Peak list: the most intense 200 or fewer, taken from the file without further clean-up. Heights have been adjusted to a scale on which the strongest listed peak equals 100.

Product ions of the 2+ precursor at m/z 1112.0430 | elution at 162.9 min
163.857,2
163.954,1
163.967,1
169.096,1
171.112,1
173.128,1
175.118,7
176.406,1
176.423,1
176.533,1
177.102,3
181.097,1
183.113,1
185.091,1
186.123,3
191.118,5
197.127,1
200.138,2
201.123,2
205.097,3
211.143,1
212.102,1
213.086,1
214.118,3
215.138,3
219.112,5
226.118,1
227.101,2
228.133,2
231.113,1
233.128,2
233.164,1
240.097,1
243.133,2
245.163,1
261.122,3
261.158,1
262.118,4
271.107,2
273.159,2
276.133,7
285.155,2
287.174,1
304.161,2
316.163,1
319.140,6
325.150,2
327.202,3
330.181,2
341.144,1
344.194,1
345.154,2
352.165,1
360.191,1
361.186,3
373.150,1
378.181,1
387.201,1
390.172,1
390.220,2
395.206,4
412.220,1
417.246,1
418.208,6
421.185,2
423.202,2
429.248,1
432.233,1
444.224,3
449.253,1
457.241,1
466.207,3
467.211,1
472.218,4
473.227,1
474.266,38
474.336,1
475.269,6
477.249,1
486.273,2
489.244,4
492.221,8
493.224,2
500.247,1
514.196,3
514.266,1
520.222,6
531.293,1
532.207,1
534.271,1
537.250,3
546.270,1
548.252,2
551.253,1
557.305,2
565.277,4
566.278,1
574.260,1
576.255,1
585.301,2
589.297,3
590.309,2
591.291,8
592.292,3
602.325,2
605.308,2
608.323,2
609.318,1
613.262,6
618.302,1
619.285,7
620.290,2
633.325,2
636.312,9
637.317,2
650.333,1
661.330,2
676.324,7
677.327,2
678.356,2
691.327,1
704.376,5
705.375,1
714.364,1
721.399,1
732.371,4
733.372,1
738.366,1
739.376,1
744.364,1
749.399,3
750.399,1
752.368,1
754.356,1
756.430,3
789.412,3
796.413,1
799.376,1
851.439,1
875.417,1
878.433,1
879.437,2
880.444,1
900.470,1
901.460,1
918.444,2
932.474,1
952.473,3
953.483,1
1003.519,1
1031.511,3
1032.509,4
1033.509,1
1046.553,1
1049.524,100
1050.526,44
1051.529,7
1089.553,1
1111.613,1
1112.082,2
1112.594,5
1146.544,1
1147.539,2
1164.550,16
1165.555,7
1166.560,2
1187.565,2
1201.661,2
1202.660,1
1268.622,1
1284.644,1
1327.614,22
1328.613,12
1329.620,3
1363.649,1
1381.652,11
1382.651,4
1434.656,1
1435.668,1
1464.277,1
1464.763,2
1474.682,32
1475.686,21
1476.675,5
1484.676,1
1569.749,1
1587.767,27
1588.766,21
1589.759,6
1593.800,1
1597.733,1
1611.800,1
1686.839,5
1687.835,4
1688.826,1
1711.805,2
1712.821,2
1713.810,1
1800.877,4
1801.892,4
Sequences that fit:
1. AFGFNVLFYDPYLSDGIER (confidence 99%)
Elemental formula: C106H147N23O30 | Error: +1.4 ppm | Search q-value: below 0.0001 | Protein: C-terminal-binding protein 1 (Ctbp1, O88712) | Residues the ladder does not order: A1-F2
What each peak is:
- 171.112: internal GI
- 173.128: internal LS-CO
- 175.118: y(1)
- 177.102: internal FG-CO
- 183.113: internal LS-H2O
- 185.091: internal DP-CO
- 186.123: internal NV-CO
- 191.118: a(2)
- 201.123: internal LS
- 205.097: internal FG
- 213.086: internal DP
- 214.118: internal NV
- 215.138: internal IE-CO
- 219.112: b(2)
- 233.128: internal PY-CO
- 233.164: internal LF-CO
- 243.133: internal IE
- 261.122: internal PY
- 261.158: internal LF
- 262.118: internal FN
- 276.133: b(3)
- 304.161: y(2)
- 319.140: internal GFN
- 327.202: internal NVL
- 352.165: internal FGF
- 361.186: internal FNV
- 395.206: a(4)
- 417.246: y(3)
- 418.208: internal GFNV
- 423.202: b(4)
- 457.241: y(4)-NH3
- 466.207: internal FGFN
- 467.211: internal FGFN 13C
- 474.266: y(4)
- 475.269: y(4) 13C
- 520.222: b(5)-NH3
- 537.250: b(5)
- 589.297: y(5)
- 618.302: b(6)-H2O
- 619.285: b(6)-NH3
- 620.290: b(6)-NH3 13C
- 636.312: b(6)
- 637.317: b(6) 13C
- 676.324: y(6)
- 677.327: y(6) 13C
- 721.399: a(7)
- 732.371: b(7)-NH3
- 733.372: b(7)-NH3 13C
- 749.399: b(7)
- 750.399: b(7) 13C
- 789.412: y(7)
- 879.437: b(8)-NH3
- 880.444: b(8)-NH3 13C
- 952.473: y(8)
- 953.483: y(8) 13C
- 1031.511: y(9)-H2O
- 1049.524: y(9)
- 1050.526: y(9) 13C
- 1051.529: y(9) 13C2
- 1146.544: y(10)-H2O
- 1164.550: y(10)
- 1165.555: y(10) 13C
- 1166.560: y(10) 13C2
- 1327.614: y(11)
- 1328.613: y(11) 13C
- 1329.620: y(11) 13C2
- 1474.682: y(12)
- 1475.686: y(12) 13C
- 1569.749: y(13)-H2O
- 1587.767: y(13)
- 1588.766: y(13) 13C
- 1589.759: y(13) 13C2
- 1686.839: y(14)
- 1687.835: y(14) 13C
- 1688.826: y(14) 13C2
- 1800.877: y(15)
- 1801.892: y(15) 13C

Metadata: The sample is from Mus musculus. The sample: genotype: wild type. The peptides result from digestion with trypsin. The mass spectrometer used was Q Exactive Plus, with HCD as the fragmentation method.